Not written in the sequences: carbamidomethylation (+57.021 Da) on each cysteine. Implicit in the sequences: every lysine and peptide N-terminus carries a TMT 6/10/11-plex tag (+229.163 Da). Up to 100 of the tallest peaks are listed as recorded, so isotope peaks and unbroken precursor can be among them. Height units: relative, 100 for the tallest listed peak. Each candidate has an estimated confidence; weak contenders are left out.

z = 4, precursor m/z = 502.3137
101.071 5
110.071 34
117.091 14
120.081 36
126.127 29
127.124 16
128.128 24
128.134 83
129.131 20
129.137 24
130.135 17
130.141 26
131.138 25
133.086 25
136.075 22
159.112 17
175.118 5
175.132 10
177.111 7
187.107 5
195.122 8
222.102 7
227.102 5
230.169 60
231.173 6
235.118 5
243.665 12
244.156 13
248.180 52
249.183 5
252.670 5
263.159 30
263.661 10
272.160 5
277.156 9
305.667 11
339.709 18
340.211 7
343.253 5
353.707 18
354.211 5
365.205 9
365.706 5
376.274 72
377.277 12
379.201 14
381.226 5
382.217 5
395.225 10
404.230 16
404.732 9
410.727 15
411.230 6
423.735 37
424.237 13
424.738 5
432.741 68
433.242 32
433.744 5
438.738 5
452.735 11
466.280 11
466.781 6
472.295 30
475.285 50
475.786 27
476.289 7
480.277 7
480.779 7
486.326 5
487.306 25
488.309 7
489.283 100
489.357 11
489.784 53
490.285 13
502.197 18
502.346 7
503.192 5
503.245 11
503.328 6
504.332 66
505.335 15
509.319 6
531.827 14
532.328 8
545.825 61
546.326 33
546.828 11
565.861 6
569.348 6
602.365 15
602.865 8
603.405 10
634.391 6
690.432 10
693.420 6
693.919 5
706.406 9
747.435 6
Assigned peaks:
m/z 376.274: y1 +K
m/z 504.332: y2 +Q
m/z 252.670: y2^2
m/z 603.405: y3 +V
m/z 690.432: y4 +S
m/z 343.253: b1 +I
m/z 472.295: b2 +E
m/z 569.348: b3 +P
m/z 706.406: b4 +H
m/z 353.707: b4^2
m/z 404.230: b5^2 +T
m/z 432.741: b6^2 +G
m/z 489.283: b7^2 +L
m/z 545.825: b8^2 +L
m/z 602.365: b9^2 +L
m/z 486.326: y2-H2O
m/z 487.306: y2-NH3
m/z 244.156: y2-NH3^2
m/z 395.225: b5-H2O^2
m/z 423.735: b6-H2O^2
m/z 480.277: b7-H2O^2
m/z 693.420: b11-H2O^2
m/z 159.112: internal SV-CO
m/z 187.107: internal SV
m/z 227.102: internal EP
m/z 235.118: internal PH
m/z 272.160: internal TGL
m/z 101.071: immonium Q
m/z 110.071: immonium H
m/z 230.169: whole tag
m/z 126.127: reporter
m/z 127.124: reporter
m/z 128.128: reporter
m/z 128.134: reporter
m/z 129.131: reporter
m/z 129.137: reporter
m/z 130.135: reporter
m/z 130.141: reporter
m/z 131.138: reporter
m/z 231.173: whole tag 13C
m/z 354.211: b4^2 13C
m/z 377.277: y1 13C
m/z 404.732: b5^2 13C
m/z 424.237: b6-H2O^2 13C
m/z 424.738: b6-H2O^2 13C2
m/z 433.242: b6^2 13C
m/z 433.744: b6^2 13C2
m/z 480.779: b7-H2O^2 13C
m/z 488.309: y2-NH3 13C
m/z 489.784: b7^2 13C
m/z 490.285: b7^2 13C2
m/z 505.335: y2 13C
m/z 546.326: b8^2 13C
m/z 546.828: b8^2 13C2
m/z 602.865: b9^2 13C
m/z 693.919: b11-H2O^2 13C
Proposed sequence: IEPHTGLLLLSVQK - very strong, 99%
Chemical formula: C87[13C]8H162N20[15N]2O24
Calculated monoisotopic mass: 2005.2341 Da
Backbone bonds with an ion: 13 of 13
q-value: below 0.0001
From protein: Desmoplakin (Dsp, E9Q557)
Location: 2204-2217
Protein's organism: Mus musculus
Precursor neutral mass: 2005.226 Da
Stretches of unproven order: none

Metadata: Taxonomy: Mus musculus. The sample: material: CD4+ T cell blasts; extract: streptavidin affinity purification; mixed: p110δ-AviTag vs control pull-down, unstimulated vs TCR-stimulated. Enzyme used for proteolysis: trypsin. Acquisition details: instrument Q Exactive Plus, fragmentation HCD.